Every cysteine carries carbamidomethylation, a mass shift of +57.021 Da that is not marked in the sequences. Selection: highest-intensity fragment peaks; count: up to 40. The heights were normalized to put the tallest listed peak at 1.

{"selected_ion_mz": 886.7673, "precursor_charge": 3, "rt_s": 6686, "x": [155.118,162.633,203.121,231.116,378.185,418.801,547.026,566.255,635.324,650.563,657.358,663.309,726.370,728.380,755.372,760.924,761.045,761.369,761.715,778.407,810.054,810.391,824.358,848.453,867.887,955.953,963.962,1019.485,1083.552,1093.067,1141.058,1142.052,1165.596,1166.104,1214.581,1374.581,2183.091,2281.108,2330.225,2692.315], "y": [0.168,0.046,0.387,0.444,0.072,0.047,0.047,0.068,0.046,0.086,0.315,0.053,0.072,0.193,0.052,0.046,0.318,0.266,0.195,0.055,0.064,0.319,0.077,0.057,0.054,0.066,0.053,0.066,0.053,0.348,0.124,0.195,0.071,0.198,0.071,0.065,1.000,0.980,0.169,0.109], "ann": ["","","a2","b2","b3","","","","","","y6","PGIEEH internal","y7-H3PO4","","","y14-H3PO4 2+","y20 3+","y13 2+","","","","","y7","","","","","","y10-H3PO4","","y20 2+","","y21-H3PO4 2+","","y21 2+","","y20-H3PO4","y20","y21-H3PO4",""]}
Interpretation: VMFPGIEEHPVLKELDS[+79.9663]PANVEK - 0.90
Chemical formula: C116H185N28O39PS | Precursor error: -0.4 ppm | Explained intensity: 64% | Observed mass: 2657.280 Da | Residues the ladder does not order: V1-M2, P4-P10, V11-D16, P18-K23

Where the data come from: The sample under study is from Carassius carassius. Experimental condition: material: brain; extract: phosphopeptides (TiO2 enrichment). The digestion used trypsin. What were the spectra measured on? Q Exactive.